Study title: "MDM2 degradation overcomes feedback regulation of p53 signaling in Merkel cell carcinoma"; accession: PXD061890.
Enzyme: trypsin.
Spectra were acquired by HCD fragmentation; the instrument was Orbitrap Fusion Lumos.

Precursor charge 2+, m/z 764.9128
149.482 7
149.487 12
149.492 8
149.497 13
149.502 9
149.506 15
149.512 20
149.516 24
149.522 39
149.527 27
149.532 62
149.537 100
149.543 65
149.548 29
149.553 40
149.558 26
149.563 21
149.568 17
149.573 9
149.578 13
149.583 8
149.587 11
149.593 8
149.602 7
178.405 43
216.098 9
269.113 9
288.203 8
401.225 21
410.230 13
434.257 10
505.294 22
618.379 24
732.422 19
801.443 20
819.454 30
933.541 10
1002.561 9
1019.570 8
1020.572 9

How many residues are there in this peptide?
The peptide is 11 residues long.

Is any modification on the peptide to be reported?
Yes, modified as follows: a TMTpro tag on the N-terminus.

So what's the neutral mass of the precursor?
1527.811 Da, the result of (m/z minus 1.00728) times 2.

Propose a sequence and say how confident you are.
[+304.2071]-EALNSLSQLSY
Match confidence: 0.99

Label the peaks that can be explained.
269.113 -> y_2 | 434.257 -> b_1 | 505.294 -> b_2 | 618.379 -> b_3 | 732.422 -> b_4 | 819.454 -> b_5 | 1019.570 -> b_7 | 801.443 -> b_5-H2O | 1020.572 -> b_7 iso1

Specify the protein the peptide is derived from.
Ankycorbin (RAI14, Q9P0K7), residues 896 to 906.

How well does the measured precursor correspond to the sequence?
m/z (calc) = 764.9125; error = +0.3 ppm.